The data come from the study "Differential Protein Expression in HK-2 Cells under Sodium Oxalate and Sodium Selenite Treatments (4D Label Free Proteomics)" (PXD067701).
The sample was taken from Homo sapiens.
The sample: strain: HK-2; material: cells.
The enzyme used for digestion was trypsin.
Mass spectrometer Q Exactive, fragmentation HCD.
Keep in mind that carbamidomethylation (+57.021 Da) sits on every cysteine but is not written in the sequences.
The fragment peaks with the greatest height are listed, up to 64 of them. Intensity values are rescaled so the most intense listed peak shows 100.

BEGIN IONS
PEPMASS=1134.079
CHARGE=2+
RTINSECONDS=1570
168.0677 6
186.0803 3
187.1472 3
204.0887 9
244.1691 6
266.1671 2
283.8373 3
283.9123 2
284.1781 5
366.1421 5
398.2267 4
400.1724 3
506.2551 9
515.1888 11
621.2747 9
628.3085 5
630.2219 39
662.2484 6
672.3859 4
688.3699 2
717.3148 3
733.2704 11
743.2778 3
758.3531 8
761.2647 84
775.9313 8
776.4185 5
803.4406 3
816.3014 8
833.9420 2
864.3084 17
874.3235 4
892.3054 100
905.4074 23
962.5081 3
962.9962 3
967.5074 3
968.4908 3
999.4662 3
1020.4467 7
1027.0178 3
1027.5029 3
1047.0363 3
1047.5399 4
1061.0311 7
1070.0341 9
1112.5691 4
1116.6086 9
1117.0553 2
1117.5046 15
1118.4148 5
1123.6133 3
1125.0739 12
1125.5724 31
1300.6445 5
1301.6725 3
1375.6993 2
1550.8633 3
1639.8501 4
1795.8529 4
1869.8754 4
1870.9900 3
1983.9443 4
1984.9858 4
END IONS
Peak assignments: a2 = 187.15, y2 = 284.18, y5 = 628.31, y13^2 = 775.93, y8 = 967.51, y17^2 = 1027.02, b18^2 = 1061.03, y9 = 1123.61, prec-18^2 = 1125.07, prec-17^2 = 1125.57, b11 = 1300.64, y13 = 1550.86, b14 = 1639.85, b16 = 1869.88, b17 = 1983.94
Interpretation: TLEEEDQSIVRPLETENHK
Chance of being right: 0.90
Mods: none; Formula: C95H155N27O37; Theoretical neutral mass: 2266.1077 Da; Protein's organism: Homo sapiens; Stretches of unproven order: T1-L2, E3-D6, Q7-V10, P12-E14, T15-E16